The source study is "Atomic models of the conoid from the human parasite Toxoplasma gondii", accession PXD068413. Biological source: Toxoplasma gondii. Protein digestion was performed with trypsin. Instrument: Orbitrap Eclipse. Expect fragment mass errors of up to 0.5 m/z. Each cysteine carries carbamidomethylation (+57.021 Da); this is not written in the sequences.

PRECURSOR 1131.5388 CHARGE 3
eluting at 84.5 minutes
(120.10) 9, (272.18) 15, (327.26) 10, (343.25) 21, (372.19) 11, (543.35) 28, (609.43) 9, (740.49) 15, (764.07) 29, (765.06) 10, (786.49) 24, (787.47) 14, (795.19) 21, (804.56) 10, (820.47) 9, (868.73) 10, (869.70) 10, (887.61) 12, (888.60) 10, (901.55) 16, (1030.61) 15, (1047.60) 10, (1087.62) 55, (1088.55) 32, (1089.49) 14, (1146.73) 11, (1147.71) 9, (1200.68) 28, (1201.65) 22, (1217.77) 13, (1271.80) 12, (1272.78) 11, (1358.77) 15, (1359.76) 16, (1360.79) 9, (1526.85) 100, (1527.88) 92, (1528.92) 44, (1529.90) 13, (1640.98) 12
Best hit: NKQQQLFCVACQTFLPASALGEDQDAEAPR - near certain
PTMs: only the fixed ones
Theoretical neutral mass: 3391.5925 Da
Share of listed intensity explained: 78%
Backbone bonds with an ion: 16 of 29
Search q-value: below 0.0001
Organism: Toxoplasma gondii
Measured neutral mass: 3391.595 Da
Fragment annotation:
| m/z | ion |
|---|---|
| 120.10 | Imm-F |
| 272.18 | y2 or y5^2 |
| 343.25 | y3 |
| 543.35 | y5 |
| 609.43 | b5-18 or b10^2 |
| 740.49 | b6 |
| 764.07 | y15^2 |
| 786.49 | y7 |
| 787.47 | y7 iso1 |
| 795.19 | b13-18^2 |
| 820.47 | y16^2 |
| 887.61 | b7 |
| 901.55 | y8 |
| 1030.61 | y9 |
| 1047.60 | b8 |
| 1087.62 | y10 |
| 1088.55 | y10 iso1 |
| 1146.73 | b9 |
| 1147.71 | b9 iso1 |
| 1200.68 | y11 |
| 1201.65 | y11 iso1 |
| 1217.77 | b10 |
| 1271.80 | y12 |
| 1272.78 | y12 iso1 |
| 1358.77 | y13 |
| 1526.85 | y15 |
| 1527.88 | y15 iso1 |